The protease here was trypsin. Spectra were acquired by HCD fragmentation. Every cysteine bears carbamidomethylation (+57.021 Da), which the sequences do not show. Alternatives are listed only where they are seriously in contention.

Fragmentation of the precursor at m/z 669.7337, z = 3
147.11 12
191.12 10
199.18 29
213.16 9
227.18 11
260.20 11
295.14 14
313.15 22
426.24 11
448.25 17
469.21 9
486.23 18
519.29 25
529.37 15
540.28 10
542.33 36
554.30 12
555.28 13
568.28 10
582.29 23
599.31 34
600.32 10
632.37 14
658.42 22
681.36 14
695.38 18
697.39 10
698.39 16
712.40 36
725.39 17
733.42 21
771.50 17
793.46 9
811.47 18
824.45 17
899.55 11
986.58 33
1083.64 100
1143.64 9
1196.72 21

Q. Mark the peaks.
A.
147.11 → y1
199.18 → a2
213.16 → int. LV
227.18 → b2
260.20 → y2
295.14 → int. PSQ-H2O
313.15 → int. PSQ
426.24 → int. LPSQ
529.37 → y5
542.33 → y10(2+)
555.28 → int. PSQIE
582.29 → b7-NH3
599.31 → b7
658.42 → y6
695.38 → b8-NH3
712.40 → b8
771.50 → y7
793.46 → b9-H2O
811.47 → b9
899.55 → y8
986.58 → y9
1083.64 → y10
1196.72 → y11

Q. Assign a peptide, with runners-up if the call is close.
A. ILGGGSNLVLPSQIEGLVLK (0.99)
Likely interfering peptide: AFEDWNVPEALTIATTAR, 3+, precursor 669.01. Ions: y4 448.25, y5 519.29, y6 632.37, y7 733.42, y11 1143.64